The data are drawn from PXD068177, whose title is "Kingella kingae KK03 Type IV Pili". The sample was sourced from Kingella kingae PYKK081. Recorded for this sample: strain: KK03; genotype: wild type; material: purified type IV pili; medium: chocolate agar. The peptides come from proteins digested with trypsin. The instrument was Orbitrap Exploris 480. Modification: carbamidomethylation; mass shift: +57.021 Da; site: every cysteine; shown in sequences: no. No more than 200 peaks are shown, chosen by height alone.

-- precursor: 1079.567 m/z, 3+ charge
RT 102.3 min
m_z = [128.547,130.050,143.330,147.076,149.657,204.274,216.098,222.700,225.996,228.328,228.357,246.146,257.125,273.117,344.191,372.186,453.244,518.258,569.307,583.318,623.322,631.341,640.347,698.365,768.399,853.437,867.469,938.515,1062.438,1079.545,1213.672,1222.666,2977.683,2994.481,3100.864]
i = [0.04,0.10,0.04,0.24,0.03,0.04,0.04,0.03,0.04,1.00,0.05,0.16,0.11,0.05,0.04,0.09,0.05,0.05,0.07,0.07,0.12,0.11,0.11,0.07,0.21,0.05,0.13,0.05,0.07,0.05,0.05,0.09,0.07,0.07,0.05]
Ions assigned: y1 +Q at 147.08, y2 +V at 246.15, y5 +GSQ at 518.26, y6 +I at 631.34, y14 at 1213.67, b3 +NAA at 257.13, b7 at 569.31, b8 +A at 640.35, b10 +GA at 768.40, b11 +V at 867.47, b12 +A at 938.52, b15 +GNL at 1222.67, y1-NH3 at 130.05, b8-NH3 at 623.32, internal-SQ at 216.10, internal-GSQV at 372.19
Proposed sequence: NAAIGAAAGAVAGNLLGGDTGSTLGGAALGGVIGSQVQ (confidence 0.90)
Modified residues: none | Bond coverage: 12 of 37 | Source protein: Lipoprotein (NCTC10529_00306, A0AAX2J1F9) | Position in protein: 33-70 | Precursor neutral mass: 3235.679 Da